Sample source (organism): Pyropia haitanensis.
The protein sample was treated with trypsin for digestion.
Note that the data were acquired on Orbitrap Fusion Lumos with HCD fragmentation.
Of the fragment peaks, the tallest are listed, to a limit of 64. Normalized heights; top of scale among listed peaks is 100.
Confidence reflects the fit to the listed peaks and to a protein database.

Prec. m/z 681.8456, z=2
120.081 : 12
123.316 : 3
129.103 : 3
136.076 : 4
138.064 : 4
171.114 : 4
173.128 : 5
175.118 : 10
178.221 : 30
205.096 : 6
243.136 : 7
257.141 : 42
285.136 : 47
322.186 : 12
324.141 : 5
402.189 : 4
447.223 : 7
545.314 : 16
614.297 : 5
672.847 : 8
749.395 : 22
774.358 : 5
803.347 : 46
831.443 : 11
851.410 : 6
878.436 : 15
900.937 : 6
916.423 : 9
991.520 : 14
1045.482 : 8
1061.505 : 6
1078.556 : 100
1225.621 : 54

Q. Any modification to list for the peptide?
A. No.

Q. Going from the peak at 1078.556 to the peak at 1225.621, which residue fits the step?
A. Gap of 147.065 observed, consistent with residue mass 147.068 for phenylalanine (F).

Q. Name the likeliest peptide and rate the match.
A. HFSLEGQLEFR
P(correct): 0.99
Competing matches: none

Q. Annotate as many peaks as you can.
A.
immonium F	120.08
y1	175.12
int(LE)	243.14
a2	257.14
b2	285.14
y2	322.19
b5	614.30
p-H2O^2+	672.85
y6	749.40
y7	878.44
y8	991.52
y9	1078.56
y10	1225.62

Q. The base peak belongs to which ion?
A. The signal at m/z 1078.556 corresponds to y9, namely the last 9 residues (SLEGQLEFR), charge 1+.